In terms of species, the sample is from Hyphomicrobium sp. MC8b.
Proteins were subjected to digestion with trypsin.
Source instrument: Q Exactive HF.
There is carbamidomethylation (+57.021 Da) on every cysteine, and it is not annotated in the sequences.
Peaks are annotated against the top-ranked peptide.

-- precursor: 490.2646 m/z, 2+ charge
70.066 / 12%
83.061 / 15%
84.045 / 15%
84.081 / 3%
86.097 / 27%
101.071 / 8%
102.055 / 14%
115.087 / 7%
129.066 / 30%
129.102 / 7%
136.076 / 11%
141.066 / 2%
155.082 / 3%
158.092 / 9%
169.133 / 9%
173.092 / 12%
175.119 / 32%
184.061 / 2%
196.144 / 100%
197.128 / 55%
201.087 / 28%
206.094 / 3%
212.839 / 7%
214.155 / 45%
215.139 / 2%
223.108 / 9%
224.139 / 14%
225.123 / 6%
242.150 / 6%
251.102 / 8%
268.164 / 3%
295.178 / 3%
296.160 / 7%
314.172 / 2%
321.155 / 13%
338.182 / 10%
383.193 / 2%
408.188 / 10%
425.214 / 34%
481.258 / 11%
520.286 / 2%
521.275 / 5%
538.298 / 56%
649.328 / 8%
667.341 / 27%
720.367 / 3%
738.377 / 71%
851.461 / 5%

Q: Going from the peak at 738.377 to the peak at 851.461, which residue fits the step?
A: Delta = 113.084; match: leucine or isoleucine (L/I) (residue mass 113.084).

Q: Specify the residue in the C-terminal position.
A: That is arginine (R).

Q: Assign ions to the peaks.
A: 84.045 imm(E-H2O), 86.097 imm(L/I), 101.071 a1, 102.055 imm(E), 136.076 imm(Y), 158.092 y1-NH3, 173.092 int(AE-CO), 175.119 y1, 201.087 int(AE), 214.155 a2, 223.108 int(SY-CO), 224.139 b2-H2O, 225.123 b2-NH3, 242.150 b2, 251.102 int(SY), 295.178 b3-H2O, 296.160 b3-NH3, 314.172 int(IAE), 321.155 y2-NH3, 338.182 y2, 408.188 y3-NH3, 425.214 y3, 481.258 precursor-H2O++, 520.286 y4-H2O, 521.275 y4-NH3, 538.298 y4, 649.328 y5-H2O, 667.341 y5, 720.367 y6-H2O, 738.377 y6, 851.461 y7

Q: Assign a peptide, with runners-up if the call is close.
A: {"QIAELSYR": "99%"}

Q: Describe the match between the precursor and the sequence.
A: The error is +1.2 ppm, given a calculated m/z of 490.2640.

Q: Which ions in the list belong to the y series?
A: y1, y2, y3, y4, y5, y6 and y7.